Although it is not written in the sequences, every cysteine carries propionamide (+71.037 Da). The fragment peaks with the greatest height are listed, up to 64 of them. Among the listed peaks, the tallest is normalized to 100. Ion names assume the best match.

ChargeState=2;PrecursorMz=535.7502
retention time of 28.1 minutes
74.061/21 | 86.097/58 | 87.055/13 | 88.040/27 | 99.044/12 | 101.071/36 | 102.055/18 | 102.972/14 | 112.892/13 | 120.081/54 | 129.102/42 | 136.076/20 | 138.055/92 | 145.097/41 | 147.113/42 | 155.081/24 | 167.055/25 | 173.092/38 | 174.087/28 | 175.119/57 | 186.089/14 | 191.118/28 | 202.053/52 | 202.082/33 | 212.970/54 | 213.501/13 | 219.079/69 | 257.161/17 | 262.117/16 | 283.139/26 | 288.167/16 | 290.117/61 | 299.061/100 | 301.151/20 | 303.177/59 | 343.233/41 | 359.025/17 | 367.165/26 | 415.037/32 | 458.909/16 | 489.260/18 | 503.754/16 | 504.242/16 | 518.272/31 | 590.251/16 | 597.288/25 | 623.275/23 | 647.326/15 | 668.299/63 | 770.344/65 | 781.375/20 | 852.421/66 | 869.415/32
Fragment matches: 86.097 [L/I immonium] | 88.040 [D immonium] | 101.071 [Q immonium] | 136.076 [Y immonium] | 155.081 [b2-CH4SO] | 175.119 [y1] | 219.079 [b2] | 290.117 [b3] | 303.177 [y2] | 503.754 [parent-CH4SO^2+] | 668.299 [y5] | 781.375 [y6] | 852.421 [y7]
Top hit: AM[Oxidation]ALSYDQR
Chance of being right: 0.99
Modifications: oxidation on M2
Chemical formula: C44H71N13O16S
Calculated monoisotopic mass: 1069.4862 Da
Intensity explained: 32%
Bonds covered: 5 of 8
Protein match: Lipopolysaccharide-responsive and beige-like anchor protein (LRBA, A0A3Q1MGD3)
Residues: 2820-2828

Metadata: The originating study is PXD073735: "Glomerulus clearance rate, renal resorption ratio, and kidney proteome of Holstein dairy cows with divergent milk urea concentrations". The biological material was derived from Bos taurus. Sample conditions: strain: German Holstein; material: kidney cortex and medulla; medium: total mixed ration, 15% crude protein. Protein digestion was performed with trypsin. Acquired on Q Exactive HF.